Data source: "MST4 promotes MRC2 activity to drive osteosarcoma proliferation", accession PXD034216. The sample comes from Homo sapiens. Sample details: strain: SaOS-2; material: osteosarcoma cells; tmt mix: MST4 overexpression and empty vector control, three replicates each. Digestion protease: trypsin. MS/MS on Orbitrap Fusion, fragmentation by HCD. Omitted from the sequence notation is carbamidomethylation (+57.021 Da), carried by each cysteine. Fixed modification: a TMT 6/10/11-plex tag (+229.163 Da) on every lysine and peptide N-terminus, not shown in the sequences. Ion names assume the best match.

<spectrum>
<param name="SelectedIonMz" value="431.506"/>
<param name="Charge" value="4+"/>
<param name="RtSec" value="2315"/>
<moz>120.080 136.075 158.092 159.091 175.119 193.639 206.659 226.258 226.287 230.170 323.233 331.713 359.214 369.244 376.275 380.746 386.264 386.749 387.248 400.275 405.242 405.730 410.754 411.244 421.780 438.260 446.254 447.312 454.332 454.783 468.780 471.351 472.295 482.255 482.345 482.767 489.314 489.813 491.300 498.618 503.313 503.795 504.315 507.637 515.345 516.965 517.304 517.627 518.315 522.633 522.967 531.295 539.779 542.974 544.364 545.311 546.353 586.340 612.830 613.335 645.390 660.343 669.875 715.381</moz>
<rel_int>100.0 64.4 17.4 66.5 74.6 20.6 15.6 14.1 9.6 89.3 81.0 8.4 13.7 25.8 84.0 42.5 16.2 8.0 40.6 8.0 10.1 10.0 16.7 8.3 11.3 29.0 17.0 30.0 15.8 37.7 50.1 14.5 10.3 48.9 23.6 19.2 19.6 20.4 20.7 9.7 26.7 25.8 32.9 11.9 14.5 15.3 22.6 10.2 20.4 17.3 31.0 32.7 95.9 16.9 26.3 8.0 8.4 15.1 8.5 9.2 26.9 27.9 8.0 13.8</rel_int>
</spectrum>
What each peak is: 175.12 -> y1 +R, 323.23 -> y3++ +LK, 380.75 -> y4++ +D, 438.26 -> y5++ +D, 531.30 -> y6++ +W, 612.83 -> y7++ +Y, 193.64 -> b1++ +R, 331.71 -> b3++ +LY, 539.78 -> b6++ +WDD, 516.97 -> b8+++ +LK, 158.09 -> y1-NH3, 515.35 -> y2-NH3, 645.39 -> b3-NH3, 136.08 -> Y immonium, 159.09 -> W immonium, 230.17 -> cleaved tag, 517.30 -> b8+++ 13C, 613.34 -> y7++ 13C
Proposed peptide: RLYWDDLKR
Conf.: almost certain, 99%
PTMs: only the fixed ones
Chemical formula: C74[13C]8H129N19[15N]2O19
Calculated mass: 1721.9983 Da
Backbone bonds with an ion: 7 of 8
Taxon: Homo sapiens
Precursor neutral mass: 1721.995 Da
Stretches of unproven order: L7-K8